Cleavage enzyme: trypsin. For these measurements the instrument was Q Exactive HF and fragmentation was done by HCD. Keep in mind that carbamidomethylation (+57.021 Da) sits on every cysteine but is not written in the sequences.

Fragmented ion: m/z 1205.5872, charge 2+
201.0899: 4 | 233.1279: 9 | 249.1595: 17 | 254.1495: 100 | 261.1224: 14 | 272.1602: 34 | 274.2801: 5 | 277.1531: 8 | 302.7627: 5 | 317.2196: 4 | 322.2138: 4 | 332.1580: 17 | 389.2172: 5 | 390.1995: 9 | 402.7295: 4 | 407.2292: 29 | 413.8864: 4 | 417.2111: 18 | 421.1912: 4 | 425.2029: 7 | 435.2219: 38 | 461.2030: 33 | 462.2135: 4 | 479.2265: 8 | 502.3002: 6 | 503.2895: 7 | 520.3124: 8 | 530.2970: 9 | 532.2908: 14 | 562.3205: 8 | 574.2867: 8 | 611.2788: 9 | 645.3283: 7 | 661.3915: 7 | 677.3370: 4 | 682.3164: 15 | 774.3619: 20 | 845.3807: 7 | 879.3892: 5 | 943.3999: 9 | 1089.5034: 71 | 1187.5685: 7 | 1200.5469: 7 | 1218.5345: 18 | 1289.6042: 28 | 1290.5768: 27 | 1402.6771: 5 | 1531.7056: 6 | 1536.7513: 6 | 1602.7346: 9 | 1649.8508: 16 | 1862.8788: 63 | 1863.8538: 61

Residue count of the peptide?
Its length is 20 residues.

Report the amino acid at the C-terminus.
K (lysine).

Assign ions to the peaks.
m/z 233.1279: internal-PY-CO
m/z 249.1595: internal-LY-CO
m/z 254.1495: b3-H2O+
m/z 261.1224: internal-PY
m/z 272.1602: b3+
m/z 277.1531: internal-LY
m/z 332.1580: internal-PYA
m/z 407.2292: a4+
m/z 417.2111: b4-H2O+
m/z 425.2029: y3+
m/z 435.2219: b4+
m/z 461.2030: internal-PYAE
m/z 479.2265: internal-PFYA
m/z 530.2970: b5-H2O+
m/z 574.2867: internal-PYAEI
m/z 611.2788: y4+
m/z 682.3164: y5+
m/z 845.3807: y6+
m/z 1089.5034: y8+
m/z 1200.5469: y9-H2O+
m/z 1218.5345: y9+
m/z 1402.6771: y11+
m/z 1531.7056: y12+
m/z 1602.7346: y13+
m/z 1862.8788: y15+

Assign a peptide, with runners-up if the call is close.
* GTLYIPYAEIAEPFYAWYDK 0.99